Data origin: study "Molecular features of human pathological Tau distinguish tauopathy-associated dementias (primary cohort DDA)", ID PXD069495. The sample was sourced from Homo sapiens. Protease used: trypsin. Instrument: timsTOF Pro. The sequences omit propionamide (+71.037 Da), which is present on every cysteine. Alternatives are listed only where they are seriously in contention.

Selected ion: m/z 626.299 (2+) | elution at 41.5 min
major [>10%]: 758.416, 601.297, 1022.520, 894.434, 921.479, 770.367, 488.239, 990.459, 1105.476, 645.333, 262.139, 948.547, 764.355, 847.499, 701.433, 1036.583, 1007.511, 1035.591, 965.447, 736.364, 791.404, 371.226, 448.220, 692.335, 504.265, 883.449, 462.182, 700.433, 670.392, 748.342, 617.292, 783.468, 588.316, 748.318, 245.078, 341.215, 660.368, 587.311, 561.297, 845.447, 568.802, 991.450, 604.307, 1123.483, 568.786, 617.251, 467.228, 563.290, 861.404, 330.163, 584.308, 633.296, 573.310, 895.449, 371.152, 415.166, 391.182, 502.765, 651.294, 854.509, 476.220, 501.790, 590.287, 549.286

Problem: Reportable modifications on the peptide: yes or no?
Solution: No modification to report.

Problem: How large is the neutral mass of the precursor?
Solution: It comes to 1250.583 Da, via (m/z − 1.00728) × 2.

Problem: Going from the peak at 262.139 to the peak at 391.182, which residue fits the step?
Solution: The separation is 129.043, consistent with glutamate (E) at residue mass 129.043.

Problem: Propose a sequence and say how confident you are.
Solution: DELSRYPEDK [99%]

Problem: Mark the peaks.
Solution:
- 262.139: y2+
- 391.182: y3+
- 488.239: y4+
- 651.294: y5+
- 894.434: y7+
- 1007.511: y8+
- 504.265: y8++
- 568.786: y9++
- 245.078: b2+
- 601.297: b5+
- 764.355: b6+
- 861.404: b7+
- 990.459: b8+
- 1105.476: b9+
- 633.296: y5-H2O+
- 330.163: a3+
- 736.364: a6+
- 617.292: precursor-H2O++

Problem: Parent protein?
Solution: Matrin-3 (MATR3, P43243), residues 123 to 132.